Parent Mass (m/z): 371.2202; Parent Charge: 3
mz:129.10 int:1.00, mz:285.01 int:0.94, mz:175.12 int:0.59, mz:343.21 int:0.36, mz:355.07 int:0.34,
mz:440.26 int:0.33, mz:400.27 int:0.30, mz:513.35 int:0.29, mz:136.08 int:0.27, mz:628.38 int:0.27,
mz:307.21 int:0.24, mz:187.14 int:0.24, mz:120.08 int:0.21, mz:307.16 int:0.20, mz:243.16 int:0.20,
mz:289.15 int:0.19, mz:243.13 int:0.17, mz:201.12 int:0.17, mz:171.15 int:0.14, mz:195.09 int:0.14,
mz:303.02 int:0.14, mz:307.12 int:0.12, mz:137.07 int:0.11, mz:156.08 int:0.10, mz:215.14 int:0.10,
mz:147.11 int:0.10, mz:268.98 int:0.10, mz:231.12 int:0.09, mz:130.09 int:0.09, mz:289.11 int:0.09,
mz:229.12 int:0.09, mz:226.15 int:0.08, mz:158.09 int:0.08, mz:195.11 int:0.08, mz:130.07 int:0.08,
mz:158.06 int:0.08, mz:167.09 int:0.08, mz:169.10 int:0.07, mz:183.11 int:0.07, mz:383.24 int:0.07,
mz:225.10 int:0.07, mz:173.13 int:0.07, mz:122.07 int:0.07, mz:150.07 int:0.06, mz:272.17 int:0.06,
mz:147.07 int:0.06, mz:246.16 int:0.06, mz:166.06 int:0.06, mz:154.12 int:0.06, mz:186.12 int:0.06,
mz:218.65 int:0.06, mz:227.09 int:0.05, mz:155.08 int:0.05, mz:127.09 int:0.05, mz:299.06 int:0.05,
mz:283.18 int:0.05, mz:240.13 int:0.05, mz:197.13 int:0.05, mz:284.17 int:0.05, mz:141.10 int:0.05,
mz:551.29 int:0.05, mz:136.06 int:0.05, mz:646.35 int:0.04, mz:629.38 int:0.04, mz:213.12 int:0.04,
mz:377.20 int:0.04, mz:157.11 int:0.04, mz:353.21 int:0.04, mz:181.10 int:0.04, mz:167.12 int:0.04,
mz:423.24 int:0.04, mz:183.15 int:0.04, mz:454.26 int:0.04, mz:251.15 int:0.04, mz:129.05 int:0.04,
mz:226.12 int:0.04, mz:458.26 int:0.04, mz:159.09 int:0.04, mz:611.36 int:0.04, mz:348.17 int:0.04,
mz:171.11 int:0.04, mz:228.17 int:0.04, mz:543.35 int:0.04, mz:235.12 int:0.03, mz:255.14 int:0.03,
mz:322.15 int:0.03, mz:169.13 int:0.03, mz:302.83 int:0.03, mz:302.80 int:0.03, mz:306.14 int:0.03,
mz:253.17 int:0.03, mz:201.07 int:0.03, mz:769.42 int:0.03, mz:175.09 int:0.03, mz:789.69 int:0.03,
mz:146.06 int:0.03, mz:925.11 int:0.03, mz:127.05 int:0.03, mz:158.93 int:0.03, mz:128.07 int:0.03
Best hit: TLKVTEPPAR - 50% or TIKVTEPPAR - 50%
Neutral mass: 1110.639 Da
Peak assignments for the leading candidate: 175.12 y1; 246.16 y2; 343.21 y3; 440.26 y4; 769.42 y7; 215.14 b2; 543.35 b5; 157.11 y1-H2O; 158.09 y1-NH3; 423.24 y4-NH3; 551.29 y5-H2O; 197.13 b2-H2O; 187.14 a2

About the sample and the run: Enzymatic digestion was performed using trypsin. Data acquired on Q Exactive HF.